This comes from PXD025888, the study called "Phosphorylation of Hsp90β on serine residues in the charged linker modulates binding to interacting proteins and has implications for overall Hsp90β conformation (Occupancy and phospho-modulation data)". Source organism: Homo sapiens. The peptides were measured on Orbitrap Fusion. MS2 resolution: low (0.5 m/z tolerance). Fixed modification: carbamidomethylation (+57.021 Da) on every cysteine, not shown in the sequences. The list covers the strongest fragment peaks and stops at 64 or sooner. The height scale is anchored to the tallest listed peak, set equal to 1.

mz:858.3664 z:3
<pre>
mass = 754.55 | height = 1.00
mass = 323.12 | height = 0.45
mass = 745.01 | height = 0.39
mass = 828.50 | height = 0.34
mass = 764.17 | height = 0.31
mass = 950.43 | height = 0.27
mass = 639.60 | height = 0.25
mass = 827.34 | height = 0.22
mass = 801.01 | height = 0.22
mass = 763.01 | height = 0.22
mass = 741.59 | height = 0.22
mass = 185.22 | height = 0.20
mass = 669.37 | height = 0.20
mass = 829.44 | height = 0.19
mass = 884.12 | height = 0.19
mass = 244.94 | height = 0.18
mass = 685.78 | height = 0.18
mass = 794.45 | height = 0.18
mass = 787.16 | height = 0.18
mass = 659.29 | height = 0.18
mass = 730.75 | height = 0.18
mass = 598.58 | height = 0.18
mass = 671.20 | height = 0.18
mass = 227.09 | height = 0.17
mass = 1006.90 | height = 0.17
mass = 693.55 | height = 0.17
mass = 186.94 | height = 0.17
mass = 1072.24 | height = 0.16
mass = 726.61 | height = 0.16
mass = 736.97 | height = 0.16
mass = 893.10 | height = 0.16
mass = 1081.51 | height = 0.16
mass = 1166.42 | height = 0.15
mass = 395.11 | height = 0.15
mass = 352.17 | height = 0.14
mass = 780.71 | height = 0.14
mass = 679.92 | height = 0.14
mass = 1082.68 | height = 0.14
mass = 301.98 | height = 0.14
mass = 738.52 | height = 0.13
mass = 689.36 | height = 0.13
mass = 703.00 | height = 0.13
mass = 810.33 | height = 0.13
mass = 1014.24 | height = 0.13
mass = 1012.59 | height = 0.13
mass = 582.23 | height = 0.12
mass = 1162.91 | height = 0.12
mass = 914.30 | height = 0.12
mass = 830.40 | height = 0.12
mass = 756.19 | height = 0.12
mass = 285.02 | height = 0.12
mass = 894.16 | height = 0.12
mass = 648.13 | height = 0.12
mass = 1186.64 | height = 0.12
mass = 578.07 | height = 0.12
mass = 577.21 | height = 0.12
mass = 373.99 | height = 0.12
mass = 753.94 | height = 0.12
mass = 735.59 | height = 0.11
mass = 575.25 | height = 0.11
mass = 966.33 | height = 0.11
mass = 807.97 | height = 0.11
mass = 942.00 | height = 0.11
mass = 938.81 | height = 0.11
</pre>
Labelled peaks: 227.09 (b2-H2O or y4 2+), 244.94 (b2), 301.98 (b3), 323.12 (y3), 735.59 (y14 2+), 764.17 (y15 2+), 828.50 (y16 2+), 893.10 (y17 2+), 950.43 (y18 2+), 1072.24 (y20 2+), 1081.51 (y10), 1082.68 (y10 isotope)
Likeliest peptide: EDGEDENEEGTASEHGGQNK[Label:13C(6)15N(2)]EPAK[Label:13C(6)15N(2)]
Confidence: confident
Runners-up: n/a
Chemical formula: C88[13C]12H153N27[15N]4O48
Calculated mass: 2572.0768 Da
Mass error: +0.2 ppm
Intensity explained: 22%
Cleavages seen: 10 of 23
Taxon: Homo sapiens
Residues whose order the peaks leave open: E1-D2, D5-E6, T11-E14, H15-E21, P22-K24